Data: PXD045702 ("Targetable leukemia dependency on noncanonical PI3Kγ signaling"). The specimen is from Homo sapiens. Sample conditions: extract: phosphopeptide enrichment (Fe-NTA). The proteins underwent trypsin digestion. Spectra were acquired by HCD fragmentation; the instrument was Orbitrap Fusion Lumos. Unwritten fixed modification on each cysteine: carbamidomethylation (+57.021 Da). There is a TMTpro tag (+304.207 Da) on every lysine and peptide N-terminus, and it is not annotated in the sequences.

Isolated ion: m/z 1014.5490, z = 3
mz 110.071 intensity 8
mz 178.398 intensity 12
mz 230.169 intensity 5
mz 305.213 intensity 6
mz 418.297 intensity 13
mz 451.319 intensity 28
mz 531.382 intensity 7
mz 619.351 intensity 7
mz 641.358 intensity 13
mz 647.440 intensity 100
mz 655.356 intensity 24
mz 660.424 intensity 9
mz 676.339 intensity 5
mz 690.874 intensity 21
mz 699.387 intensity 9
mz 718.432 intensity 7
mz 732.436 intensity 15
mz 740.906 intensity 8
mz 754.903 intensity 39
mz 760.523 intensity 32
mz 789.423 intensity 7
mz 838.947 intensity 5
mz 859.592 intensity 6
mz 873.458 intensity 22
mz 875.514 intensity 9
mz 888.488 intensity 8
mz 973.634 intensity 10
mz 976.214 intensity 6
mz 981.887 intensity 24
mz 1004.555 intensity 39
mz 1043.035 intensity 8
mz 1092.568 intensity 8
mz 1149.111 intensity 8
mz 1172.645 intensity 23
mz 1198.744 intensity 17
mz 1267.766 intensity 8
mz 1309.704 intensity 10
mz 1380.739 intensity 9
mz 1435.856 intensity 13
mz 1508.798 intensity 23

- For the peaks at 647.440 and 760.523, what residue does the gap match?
  Gap of 113.083 observed, consistent with residue mass 113.084 for leucine or isoleucine (L/I).

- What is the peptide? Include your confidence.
    LLESQEPAHAQPAS[Phospho]PQNVLPVK, high

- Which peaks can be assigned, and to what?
  y3 = 647.440, b11++ = 754.903, b6 = 1004.555, y4 = 760.523, y1 = 451.319, b9++ = 655.356, precursor-H3PO4+++ = 981.887, b8 = 1172.645, b11 = 1508.798, b14-H3PO4++ = 873.458, b10++ = 690.874, y8 = 1198.744, b1 = 418.297, y11-H3PO4 = 1435.856, b9 = 1309.704, y6 = 973.634, b10 = 1380.739, b3 = 660.424, b5 = 875.514, b18-H3PO4++ = 1092.568, y9-H3PO4 = 1267.766, b19-H3PO4++ = 1149.111, b17-H3PO4++ = 1043.035, immonium H = 110.071, y11-H3PO4++ = 718.432, b2 = 531.382, y5 = 859.592, whole tag = 305.213, b13++ = 838.947